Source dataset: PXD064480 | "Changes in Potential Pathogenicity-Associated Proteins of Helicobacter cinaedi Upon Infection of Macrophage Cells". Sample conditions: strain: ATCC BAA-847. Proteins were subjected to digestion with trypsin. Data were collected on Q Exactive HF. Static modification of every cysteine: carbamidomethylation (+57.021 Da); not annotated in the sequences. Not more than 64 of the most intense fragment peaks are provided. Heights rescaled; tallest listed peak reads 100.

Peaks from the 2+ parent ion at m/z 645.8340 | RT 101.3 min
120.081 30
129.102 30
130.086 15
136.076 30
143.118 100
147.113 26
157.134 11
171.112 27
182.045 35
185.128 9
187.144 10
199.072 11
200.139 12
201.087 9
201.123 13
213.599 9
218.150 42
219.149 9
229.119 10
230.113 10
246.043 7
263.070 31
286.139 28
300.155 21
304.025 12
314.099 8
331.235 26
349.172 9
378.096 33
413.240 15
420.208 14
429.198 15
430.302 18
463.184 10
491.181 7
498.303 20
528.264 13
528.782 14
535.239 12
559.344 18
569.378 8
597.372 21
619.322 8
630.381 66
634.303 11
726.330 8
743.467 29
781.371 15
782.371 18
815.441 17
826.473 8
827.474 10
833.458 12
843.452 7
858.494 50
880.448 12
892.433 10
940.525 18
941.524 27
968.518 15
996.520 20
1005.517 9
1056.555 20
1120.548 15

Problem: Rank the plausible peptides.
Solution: GIDM(+15.99)DIAEVIAK
Estimated confidence: 99%

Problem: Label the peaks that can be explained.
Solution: [(147.113, "y_1"), (218.150, "y_2"), (331.235, "y_3"), (430.302, "y_4"), (559.344, "y_5"), (630.381, "y_6"), (743.467, "y_7"), (858.494, "y_8"), (1120.548, "y_10"), (171.112, "b_2"), (286.139, "b_3"), (129.102, "y_1-H2O"), (130.086, "y_1-NH3"), (200.139, "y_2-H2O"), (201.123, "y_2-NH3"), (941.524, "y_9-CH4SO"), (1056.555, "y_10-CH4SO"), (143.118, "a_2"), (300.155, "int. DIA"), (378.096, "int. DM(+15.99)D"), (413.240, "int. IAEV"), (429.198, "int. DIAE"), (491.181, "int. IDM(+15.99)D")]

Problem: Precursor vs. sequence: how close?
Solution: The calculated m/z is 645.8341, so the error is -0.2 ppm.

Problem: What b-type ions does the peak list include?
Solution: b2 and b3.